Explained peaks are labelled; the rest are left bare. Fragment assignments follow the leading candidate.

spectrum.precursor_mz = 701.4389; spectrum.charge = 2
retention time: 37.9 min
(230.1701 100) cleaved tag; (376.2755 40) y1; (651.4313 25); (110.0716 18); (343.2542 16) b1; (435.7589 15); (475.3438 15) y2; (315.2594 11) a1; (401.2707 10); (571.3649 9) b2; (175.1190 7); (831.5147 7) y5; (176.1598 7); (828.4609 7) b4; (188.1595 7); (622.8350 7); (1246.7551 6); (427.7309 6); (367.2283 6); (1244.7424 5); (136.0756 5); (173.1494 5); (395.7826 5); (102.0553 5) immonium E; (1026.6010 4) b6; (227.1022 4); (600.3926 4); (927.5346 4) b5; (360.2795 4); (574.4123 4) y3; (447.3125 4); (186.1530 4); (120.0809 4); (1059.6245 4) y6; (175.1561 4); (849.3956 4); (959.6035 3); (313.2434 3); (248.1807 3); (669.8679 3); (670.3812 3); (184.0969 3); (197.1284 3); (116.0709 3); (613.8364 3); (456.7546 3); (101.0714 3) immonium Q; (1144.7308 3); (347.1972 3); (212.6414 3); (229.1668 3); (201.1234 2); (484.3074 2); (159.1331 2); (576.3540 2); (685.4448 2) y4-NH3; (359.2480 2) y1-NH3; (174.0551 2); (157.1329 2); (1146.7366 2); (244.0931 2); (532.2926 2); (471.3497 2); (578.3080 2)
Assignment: (tmt)-LK(succ)EQVVK(tmt)
Conf.: very likely, 90%
Error: -0.9 ppm; Share of listed intensity explained: 51%; Backbone bonds with an ion: 5 of 6; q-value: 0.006; Protein: Aldo-keto reductase family 1 member B1 (Akr1b1, P45376); Protein's organism: Mus musculus; Order taken from the database: E3-Q4

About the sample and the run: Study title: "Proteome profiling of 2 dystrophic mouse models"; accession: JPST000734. Source species: Mus musculus. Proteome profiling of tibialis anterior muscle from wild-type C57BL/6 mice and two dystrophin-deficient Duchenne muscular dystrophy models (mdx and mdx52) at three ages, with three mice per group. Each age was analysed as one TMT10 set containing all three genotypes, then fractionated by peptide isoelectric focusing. The sample: strain: C57BL/6 background; material: tibialis anterior muscle; health: mixed: healthy and Duchenne muscular dystrophy models; multiplexed genotypes: wild type, mdx, mdx52 (3 mice each); fraction: IEF fraction 52. Digestion protease: trypsin. The fragmentation method was HCD, and the measurements were made on Q Exactive.